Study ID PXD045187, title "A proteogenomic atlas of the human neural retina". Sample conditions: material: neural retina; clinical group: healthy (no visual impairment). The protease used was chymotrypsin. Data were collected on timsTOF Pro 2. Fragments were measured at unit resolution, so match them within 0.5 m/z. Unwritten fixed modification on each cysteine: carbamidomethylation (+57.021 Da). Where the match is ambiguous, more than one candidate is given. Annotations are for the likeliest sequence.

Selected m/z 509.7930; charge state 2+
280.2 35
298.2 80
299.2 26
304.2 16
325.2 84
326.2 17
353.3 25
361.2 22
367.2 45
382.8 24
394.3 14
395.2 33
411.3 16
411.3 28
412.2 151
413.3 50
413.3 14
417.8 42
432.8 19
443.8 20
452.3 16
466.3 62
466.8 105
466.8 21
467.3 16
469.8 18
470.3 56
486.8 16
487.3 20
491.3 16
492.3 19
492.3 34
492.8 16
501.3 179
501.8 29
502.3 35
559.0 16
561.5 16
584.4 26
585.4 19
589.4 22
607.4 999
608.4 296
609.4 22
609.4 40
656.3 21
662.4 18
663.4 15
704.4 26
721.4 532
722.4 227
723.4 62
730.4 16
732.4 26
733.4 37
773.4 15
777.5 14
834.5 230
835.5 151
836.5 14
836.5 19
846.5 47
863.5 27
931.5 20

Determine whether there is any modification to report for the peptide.
None to report.

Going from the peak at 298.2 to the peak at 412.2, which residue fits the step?
With a residue mass of 114.0, asparagine (N) matches the gap of 114.0.

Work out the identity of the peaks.
411.3 y3
607.4 y5
721.4 y6
361.2 y6^2+
834.5 y7
417.8 y7^2+
466.3 y8^2+
298.2 b3
412.2 b4
608.4 b6
863.5 b8
589.4 y5-H2O
704.4 y6-NH3
280.2 b3-H2O
395.2 b4-NH3
846.5 b8-NH3
413.3 b4 isotope
609.4 b6 isotope
722.4 y6 isotope
835.5 y7 isotope

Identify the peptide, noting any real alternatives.
SPLNPVRVH
How sure: near certain, 99%

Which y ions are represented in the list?
y3, y5, y6, y7 and y8.